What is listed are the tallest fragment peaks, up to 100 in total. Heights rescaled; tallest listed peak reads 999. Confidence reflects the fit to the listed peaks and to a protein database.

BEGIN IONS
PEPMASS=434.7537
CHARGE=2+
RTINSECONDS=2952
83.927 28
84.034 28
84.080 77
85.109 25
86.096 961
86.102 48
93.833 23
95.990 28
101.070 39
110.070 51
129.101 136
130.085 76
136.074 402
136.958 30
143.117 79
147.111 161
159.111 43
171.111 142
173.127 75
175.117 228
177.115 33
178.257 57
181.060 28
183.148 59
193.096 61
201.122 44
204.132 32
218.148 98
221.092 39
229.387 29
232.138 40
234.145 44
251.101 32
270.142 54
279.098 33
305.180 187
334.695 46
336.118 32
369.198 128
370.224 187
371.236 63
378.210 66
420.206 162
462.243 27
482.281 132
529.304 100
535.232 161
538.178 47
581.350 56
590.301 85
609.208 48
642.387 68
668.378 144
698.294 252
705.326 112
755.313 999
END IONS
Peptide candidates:
* LSSVLHGR, confident, 99%
Modifications: none
Elemental formula: C37H65N13O11
Calculated monoisotopic mass: 867.4926 Da
Matched intensity: 31%
Bond coverage: 7 of 7
Neutral mass: 867.493 Da
Residues the ladder does not order: none
Ion assignments: 86.096 L/I immonium; 110.070 H immonium; 173.127 a2; 175.117 y1; 201.122 b2; 232.138 y2; 270.142 b3-H2O; 334.695 y6 2+; 369.198 y3; 378.210 y7 2+; 482.281 y4; 581.350 y5; 668.378 y6

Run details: Recorded for this sample: organism: Saccharomyces cerevisiae. Protease: trypsin. Which fragmentation method? HCD.